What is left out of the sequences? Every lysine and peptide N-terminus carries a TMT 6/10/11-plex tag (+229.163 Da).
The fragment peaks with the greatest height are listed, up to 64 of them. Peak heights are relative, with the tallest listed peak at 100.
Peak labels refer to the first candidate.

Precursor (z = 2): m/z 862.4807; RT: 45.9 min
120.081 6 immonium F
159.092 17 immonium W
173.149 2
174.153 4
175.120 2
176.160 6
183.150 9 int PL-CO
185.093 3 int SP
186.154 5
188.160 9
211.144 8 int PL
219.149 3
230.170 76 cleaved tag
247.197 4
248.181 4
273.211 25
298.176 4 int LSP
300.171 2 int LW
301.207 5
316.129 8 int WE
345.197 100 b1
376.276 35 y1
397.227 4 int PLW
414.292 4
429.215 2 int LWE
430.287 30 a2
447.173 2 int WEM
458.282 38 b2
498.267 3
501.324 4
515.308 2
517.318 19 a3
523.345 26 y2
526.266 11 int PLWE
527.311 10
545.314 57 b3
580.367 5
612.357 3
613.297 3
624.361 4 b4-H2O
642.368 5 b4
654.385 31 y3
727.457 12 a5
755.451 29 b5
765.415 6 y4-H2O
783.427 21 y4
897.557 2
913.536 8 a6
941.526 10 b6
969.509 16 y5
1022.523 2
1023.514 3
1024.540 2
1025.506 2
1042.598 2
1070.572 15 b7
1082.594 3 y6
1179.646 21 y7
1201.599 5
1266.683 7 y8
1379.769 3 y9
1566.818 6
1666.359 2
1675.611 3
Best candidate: DLSPLWEMFK [almost certain, 99%]
Calculated monoisotopic mass: 1722.9421 Da
Error: +2.8 ppm
Matched intensity: 83%
Bonds covered: 9 of 9
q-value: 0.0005

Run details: A single TMT-labelled proteomics run of an Erwinia sample, apparently testing acquisition settings (Top10 HCD, isolation width 2, stepped collision energy 45, 60 min gradient). Enzyme used for proteolysis: trypsin. The method of fragmentation was HCD.